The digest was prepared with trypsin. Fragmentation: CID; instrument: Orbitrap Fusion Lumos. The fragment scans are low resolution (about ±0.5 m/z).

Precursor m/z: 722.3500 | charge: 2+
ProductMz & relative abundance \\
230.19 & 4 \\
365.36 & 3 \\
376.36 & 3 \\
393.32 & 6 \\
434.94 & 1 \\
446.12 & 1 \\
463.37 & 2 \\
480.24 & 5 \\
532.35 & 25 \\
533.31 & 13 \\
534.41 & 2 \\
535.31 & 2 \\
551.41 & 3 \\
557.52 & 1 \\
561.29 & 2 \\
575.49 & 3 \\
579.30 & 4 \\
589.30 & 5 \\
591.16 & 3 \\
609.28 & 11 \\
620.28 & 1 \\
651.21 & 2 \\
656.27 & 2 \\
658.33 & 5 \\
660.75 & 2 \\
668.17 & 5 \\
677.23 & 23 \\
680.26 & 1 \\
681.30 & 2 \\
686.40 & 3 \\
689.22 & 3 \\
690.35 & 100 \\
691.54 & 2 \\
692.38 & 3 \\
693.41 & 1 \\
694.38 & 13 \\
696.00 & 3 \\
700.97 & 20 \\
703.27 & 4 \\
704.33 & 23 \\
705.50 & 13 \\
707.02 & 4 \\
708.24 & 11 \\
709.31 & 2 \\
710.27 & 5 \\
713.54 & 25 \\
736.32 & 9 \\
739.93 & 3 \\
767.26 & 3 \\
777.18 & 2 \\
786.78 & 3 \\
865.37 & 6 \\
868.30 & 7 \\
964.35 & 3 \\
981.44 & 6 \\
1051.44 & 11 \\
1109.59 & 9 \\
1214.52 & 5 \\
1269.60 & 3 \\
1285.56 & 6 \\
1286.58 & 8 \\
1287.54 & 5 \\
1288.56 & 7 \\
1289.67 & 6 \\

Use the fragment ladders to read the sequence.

With m/z 722.3500 and charge 2+, the precursor has a neutral mass of 1442.685 Da.

y series from the C-terminal end, starting value H2O + H+ (19.018):
y(n) 736.32: +717.30 = residues not identified by this step
y(n) 865.37: +129.05 = E
y(n) 964.35: +98.98 = V
y(n) 1051.44: +87.09 = S
From: last y ion; to: whole peptide (MH+); difference: 392.25 = Y with the terminal +229.16

Reading the b ions from the N-terminus, with a proton (1.007) as the start:
b1 393.32: +392.31 = Y with the terminal +229.16
b2 480.24: +86.92 = S
b3 579.30: +99.06 = V
b4 708.24: +128.94 = E
b5 868.30: +160.06 = C(+57.02)
b6 981.44: +113.14 = L/I
b7 1109.59: +128.15 = Q
b8 1269.60: +160.01 = C(+57.02)
The whole peptide (MH+ - H2O) lies 156.08 above the last b ion, matching R

Assigned peptide [TMT6plex]-YSVEC[Carbamidomethyl]LQC[Carbamidomethyl]R, theoretical mass 1442.685 Da. The masses do not tell L from I, so that choice is not read from the ladders.

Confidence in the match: 99%
Interpreted peaks:
690.35: b4-H2O
713.54: precursor-H2O^2+
708.24: b4
1051.44: y8
736.32: y5
1109.59: b7
868.30: b5
981.44: b6
393.32: b1
865.37: y6
480.24: b2
579.30: b3
365.36: a1
1269.60: b8
964.35: y7
551.41: a3
691.54: b4-H2O isotope
561.29: b3-H2O
709.31: b4 isotope